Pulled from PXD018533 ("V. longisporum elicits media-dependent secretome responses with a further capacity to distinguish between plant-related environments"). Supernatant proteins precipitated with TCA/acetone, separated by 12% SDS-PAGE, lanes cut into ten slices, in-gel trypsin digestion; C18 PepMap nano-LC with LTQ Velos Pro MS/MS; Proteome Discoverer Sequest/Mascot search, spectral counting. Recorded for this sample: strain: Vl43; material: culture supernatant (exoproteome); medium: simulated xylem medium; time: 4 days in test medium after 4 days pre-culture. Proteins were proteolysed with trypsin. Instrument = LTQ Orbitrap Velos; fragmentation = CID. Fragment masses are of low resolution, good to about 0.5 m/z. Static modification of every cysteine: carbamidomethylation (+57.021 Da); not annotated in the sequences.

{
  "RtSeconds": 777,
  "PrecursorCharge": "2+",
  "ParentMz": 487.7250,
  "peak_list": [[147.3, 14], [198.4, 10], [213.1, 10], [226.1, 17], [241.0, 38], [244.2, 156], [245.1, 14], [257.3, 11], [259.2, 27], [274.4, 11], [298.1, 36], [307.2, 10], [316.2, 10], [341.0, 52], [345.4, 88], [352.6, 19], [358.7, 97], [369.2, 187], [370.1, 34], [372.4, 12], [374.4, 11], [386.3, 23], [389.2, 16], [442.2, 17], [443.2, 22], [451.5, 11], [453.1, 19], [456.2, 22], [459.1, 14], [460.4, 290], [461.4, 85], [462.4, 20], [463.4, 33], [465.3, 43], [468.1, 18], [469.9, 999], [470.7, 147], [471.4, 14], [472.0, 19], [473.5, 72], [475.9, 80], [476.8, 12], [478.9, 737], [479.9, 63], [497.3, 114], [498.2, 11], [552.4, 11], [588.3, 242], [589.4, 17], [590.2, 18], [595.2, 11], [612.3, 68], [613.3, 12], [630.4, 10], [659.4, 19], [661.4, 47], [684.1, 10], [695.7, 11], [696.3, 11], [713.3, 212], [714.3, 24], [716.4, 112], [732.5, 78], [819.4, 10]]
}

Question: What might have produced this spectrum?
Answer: EEGAQDTPK
Chance of being right: 99%

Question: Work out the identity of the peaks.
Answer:
ion	m/z
b(2)-18	241.0
y(2)	244.2
b(2)	259.2
b(3)-18	298.1
y(3)	345.4
y(7)(2+)	358.7
b(4)-18	369.2
b(4)-18 13C	370.1
y(4)-17	443.2
y(4)	460.4
y(4) 13C	461.4
precursor-18(2+)	478.9
b(5)-18	497.3
y(5)	588.3
y(5) 13C	589.4
b(6)-18	612.3
b(7)-18	713.3
y(7)	716.4

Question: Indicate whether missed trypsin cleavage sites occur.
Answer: No.

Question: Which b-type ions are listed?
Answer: b2.

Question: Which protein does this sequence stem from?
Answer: SPX domain-containing protein (BN1723_014426, A0A0G4MA95), residues 273 to 281; the same sequence is also encoded elsewhere (other genes: 4).